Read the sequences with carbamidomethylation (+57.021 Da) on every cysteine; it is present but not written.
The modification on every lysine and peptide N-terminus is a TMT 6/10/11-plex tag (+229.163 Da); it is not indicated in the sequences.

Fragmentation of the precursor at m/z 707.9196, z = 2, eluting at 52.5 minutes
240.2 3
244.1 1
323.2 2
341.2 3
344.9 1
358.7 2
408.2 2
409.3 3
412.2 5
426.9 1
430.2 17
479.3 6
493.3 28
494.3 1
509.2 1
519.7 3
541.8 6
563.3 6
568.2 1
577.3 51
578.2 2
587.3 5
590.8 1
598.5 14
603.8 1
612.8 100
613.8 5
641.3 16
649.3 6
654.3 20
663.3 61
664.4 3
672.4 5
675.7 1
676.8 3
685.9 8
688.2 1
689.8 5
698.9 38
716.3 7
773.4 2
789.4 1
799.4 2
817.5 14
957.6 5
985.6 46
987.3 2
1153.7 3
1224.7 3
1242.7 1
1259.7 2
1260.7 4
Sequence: KETPAPAATA
Confidence: very high
Modifications: only the fixed ones
Molecular formula: C57[13C]8H109N13[15N]2O19
Calculated monoisotopic mass: 1413.8233 Da
Bond coverage: 8 of 9
Taxon: Paratrimastix pyriformis
Neutral mass: 1413.825 Da
Residues the ladder does not order: P4-A5
Matched peaks:
240.2 3 unassigned
244.1 1 unassigned
323.2 2 unassigned
341.2 3 unassigned
344.9 1 unassigned
358.7 2 unassigned
408.2 2 unassigned
409.3 3 unassigned
412.2 5 y5-H2O
426.9 1 unassigned
430.2 17 y5
479.3 6 unassigned
493.3 28 b5(2+)
494.3 1 unassigned
509.2 1 unassigned
519.7 3 unassigned
541.8 6 b6(2+)
563.3 6 unassigned
568.2 1 unassigned
577.3 51 b7(2+)
578.2 2 unassigned
587.3 5 b1
590.8 1 unassigned
598.5 14 y7
603.8 1 unassigned
612.8 100 b8(2+)
613.8 5 unassigned
641.3 16 unassigned
649.3 6 unassigned
654.3 20 b9-H2O(2+)
663.3 61 b9(2+)
664.4 3 unassigned
672.4 5 unassigned
675.7 1 unassigned
676.8 3 unassigned
685.9 8 unassigned
688.2 1 unassigned
689.8 5 unassigned
698.9 38 p-H2O(2+)
716.3 7 b2
773.4 2 unassigned
789.4 1 unassigned
799.4 2 b3-H2O
817.5 14 b3
957.6 5 a5
985.6 46 b5
987.3 2 unassigned
1153.7 3 b7
1224.7 3 b8
1242.7 1 unassigned
1259.7 2 unassigned
1260.7 4 unassigned

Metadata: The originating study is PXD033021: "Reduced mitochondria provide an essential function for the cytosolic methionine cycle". Derived from Paratrimastix pyriformis. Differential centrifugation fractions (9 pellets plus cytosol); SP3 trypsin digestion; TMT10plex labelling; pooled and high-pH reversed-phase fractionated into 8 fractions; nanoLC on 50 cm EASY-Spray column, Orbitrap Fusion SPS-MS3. Sample details: material: cells; tmt channels: differential centrifugation subcellular fractions (LOPIT). Protease: trypsin. Setup: Orbitrap Fusion, CID. Low-resolution MS/MS; allow 0.5 m/z on fragment masses.